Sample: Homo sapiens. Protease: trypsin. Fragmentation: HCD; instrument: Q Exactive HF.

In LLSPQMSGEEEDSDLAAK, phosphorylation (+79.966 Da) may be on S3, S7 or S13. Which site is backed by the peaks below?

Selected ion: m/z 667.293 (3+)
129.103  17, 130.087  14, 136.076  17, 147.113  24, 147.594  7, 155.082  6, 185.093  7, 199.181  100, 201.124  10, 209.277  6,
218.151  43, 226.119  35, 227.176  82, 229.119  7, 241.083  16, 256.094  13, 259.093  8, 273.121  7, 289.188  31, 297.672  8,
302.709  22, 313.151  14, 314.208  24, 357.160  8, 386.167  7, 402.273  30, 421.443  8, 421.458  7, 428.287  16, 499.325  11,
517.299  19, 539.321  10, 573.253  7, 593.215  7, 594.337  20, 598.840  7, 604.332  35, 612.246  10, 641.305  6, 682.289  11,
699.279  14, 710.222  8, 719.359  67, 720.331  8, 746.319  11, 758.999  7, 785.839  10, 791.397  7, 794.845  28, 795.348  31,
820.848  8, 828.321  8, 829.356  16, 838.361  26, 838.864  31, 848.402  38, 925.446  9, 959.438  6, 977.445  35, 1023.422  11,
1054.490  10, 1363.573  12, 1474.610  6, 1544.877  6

Fits S7, not S3: b3 at 314.208 and b5 at 539.321. Ion evidence (y7 at 719.359, y8 at 848.402 and y9 at 977.445) fits S7, not S13. The modification sits at S7, so the peptide is LLSPQMS(ph)GEEEDSDLAAK.

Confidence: confident, 99%
Interpreted peaks:
ion	m/z
y1	147.113
y2	218.151
y3	289.188
y4	402.273
y5	517.299
y6	604.332
y7	719.359
y8	848.402
y9	977.445
b2	227.176
b3	314.208
b5	539.321
b9	1023.422
y1-H2O	129.103
y1-NH3	130.087
y2-NH3	201.124
y9-H2O	959.438
y11-H2O++	573.253
y13-H3PO4	1363.573
y13-H3PO4++	682.289
y14-H3PO4++	746.319
y15-H3PO4++	794.845
y16-H3PO4++	838.361
b9-H3PO4	925.446
b10-H3PO4	1054.490
a2	199.181
int(SP)	185.093
int(PQ)	226.119
int(DL)	229.119
int(EE-H2O)	241.083
int(EE)	259.093
int(SPQ)	313.151
int(PQM)	357.160
int(PQMS(ph)GE)	710.222
y15-H3PO4++ 13C	795.348
y16-H3PO4++ 13C	838.864